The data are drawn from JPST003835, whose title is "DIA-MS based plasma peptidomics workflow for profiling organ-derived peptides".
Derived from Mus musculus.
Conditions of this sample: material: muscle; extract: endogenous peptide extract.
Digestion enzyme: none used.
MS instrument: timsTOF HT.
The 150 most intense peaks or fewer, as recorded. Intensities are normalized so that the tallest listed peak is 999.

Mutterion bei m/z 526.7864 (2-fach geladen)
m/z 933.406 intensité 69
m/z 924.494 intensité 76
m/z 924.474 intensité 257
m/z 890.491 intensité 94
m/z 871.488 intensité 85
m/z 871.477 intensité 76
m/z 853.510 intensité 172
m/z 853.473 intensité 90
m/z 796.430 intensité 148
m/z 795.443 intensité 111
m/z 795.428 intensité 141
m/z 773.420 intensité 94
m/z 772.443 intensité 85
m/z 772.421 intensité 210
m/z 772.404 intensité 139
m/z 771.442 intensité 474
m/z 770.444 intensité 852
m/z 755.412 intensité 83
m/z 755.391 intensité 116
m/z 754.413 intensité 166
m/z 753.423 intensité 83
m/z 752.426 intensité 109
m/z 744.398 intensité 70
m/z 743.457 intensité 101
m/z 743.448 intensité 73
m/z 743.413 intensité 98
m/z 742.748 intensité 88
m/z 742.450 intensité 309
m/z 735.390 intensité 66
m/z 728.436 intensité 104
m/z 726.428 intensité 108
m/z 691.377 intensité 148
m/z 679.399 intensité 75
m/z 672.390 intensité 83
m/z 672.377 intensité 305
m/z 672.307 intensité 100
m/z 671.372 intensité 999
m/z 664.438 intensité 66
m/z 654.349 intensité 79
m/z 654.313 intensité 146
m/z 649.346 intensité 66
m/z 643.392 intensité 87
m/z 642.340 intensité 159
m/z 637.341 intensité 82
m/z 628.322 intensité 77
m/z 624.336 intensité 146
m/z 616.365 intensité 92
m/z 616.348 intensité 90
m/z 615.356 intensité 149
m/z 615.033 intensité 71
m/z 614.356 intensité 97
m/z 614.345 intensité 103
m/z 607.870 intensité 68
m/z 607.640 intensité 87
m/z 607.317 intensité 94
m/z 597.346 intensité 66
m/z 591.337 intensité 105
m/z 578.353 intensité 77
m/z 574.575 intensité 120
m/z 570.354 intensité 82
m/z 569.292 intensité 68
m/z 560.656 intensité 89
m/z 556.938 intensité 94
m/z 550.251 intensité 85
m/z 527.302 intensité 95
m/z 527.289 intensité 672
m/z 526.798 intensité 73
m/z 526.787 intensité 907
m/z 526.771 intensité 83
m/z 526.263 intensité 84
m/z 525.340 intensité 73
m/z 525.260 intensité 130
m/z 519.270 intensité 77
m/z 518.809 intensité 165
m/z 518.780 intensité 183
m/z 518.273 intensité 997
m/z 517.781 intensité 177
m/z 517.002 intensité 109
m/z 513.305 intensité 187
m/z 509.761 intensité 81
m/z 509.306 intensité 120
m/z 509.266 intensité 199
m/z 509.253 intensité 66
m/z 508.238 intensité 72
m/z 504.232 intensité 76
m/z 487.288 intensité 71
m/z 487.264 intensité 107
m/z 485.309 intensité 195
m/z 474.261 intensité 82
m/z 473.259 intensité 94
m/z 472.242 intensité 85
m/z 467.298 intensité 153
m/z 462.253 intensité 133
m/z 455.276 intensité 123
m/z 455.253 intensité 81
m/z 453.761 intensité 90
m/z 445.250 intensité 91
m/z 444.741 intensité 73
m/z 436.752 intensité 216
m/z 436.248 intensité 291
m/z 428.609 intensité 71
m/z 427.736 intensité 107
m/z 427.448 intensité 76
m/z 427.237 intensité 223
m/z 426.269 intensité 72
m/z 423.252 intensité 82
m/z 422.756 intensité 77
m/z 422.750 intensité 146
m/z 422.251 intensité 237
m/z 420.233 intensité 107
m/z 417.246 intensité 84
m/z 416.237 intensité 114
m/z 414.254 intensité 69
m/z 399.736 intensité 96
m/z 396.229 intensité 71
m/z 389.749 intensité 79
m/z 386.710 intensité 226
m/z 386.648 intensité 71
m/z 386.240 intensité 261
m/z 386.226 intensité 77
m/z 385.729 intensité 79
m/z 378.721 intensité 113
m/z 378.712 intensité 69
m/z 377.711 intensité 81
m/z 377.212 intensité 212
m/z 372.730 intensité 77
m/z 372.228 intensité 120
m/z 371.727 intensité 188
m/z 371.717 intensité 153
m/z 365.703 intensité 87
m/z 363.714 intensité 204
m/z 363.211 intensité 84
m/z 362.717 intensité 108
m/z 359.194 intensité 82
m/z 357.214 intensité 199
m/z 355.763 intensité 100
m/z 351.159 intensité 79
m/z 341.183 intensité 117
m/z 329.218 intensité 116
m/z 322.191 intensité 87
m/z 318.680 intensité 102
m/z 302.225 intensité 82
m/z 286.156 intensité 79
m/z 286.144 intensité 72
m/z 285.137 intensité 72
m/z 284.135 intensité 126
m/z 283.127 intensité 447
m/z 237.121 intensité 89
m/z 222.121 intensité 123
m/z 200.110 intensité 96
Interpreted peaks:
283.127	y2
795.428	y7
924.474	y8
386.240	b3
485.309	b4
671.372	b6
770.444	b7
385.729	b7^2
871.488	b8
436.248	b8^2
550.251	y5-18
467.298	b4-18
654.349	b6-17
752.426	b7-18
377.212	b7-17^2
853.473	b8-18
427.237	b8-18^2
742.450	a7
517.781	precursor-18^2
518.273	precursor-17^2
526.787	precursor^2
357.214	internal-EKV
377.711	b7-17^2+i
427.736	b8-18^2+i
436.752	b8^2+i
527.289	precursor^2+i
672.377	b6+i
743.448	a7+i
753.423	b7-18+i
771.442	b7+i
772.443	b7+2i
Assignment: KEKVGEVTY
Conf.: 0.99
Formula: C47H77N11O16 | Monoisotopic mass: 1051.5550 Da | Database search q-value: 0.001 | Protein: Heterogeneous nuclear ribonucleoprotein M (Hnrnpm, Q9D0E1) | Species: Mus musculus | Precursor neutral mass: 1051.558 Da | Order taken from the database: G5-E6